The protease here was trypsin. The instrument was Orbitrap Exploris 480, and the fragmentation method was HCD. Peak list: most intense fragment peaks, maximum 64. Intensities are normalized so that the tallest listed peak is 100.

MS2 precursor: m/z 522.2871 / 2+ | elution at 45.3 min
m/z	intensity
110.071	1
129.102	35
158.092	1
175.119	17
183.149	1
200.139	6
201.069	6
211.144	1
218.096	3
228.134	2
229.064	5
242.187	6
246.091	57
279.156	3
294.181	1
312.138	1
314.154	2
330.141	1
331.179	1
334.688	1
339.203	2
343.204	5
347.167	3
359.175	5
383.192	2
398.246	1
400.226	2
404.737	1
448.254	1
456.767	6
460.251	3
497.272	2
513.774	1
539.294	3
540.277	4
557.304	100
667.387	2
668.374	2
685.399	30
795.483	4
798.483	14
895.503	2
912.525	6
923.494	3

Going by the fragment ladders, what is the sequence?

The precursor appears at m/z 522.2871 with charge 2+; its neutral mass is 1042.560 Da.

Take water plus a proton (19.018) as the start and read the y series from the C-terminus:
y1 175.119: +156.101 = R
y3 347.167: +172.048 = a gap that may be D + G (this step gives no order)
y4 460.251: +113.084 = L/I
y5 557.304: +97.053 = P
y6 685.399: +128.095 = K
y7 798.483: +113.084 = L/I
y8 912.525: +114.042 = N
Final y -> MH+: 131.04 = M

Start at 1.007 (a proton) and follow the b series from the N-terminus:
b2 246.091: +245.084 = a gap that may be M + N (this step gives no order)
b3 359.175: +113.084 = L/I

Sequence with mass gaps: MNLKPL(172.048 Da)R. L = Leu or Ile.

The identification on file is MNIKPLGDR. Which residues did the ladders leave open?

Gap 172.048 -> GD (172.048)
The peptide's calculated mass is 1042.559 Da.

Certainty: 99%
Labelled peaks: 158.09 [y1-NH3] | 175.12 [y1] | 183.15 [int. PL-CO] | 200.14 [int. NI-CO] | 211.14 [int. PL] | 218.10 [a2] | 228.13 [int. NI] | 229.06 [b2-NH3] | 242.19 [int. IK] | 246.09 [b2] | 279.16 [y5^2+] | 330.14 [y3-NH3] | 331.18 [a3] | 334.69 [y6-NH3^2+] | 343.20 [y6^2+] | 347.17 [y3] | 359.18 [b3] | 383.19 [int. PLGD] | 448.25 [y8-NH3^2+] | 456.77 [y8^2+] | 460.25 [y4] | 513.77 [prec-NH3^2+] | 539.29 [y5-H2O] | 540.28 [y5-NH3] | 557.30 [y5] | 667.39 [y6-H2O] | 668.37 [y6-NH3] | 685.40 [y6] | 798.48 [y7] | 895.50 [y8-NH3] | 912.53 [y8]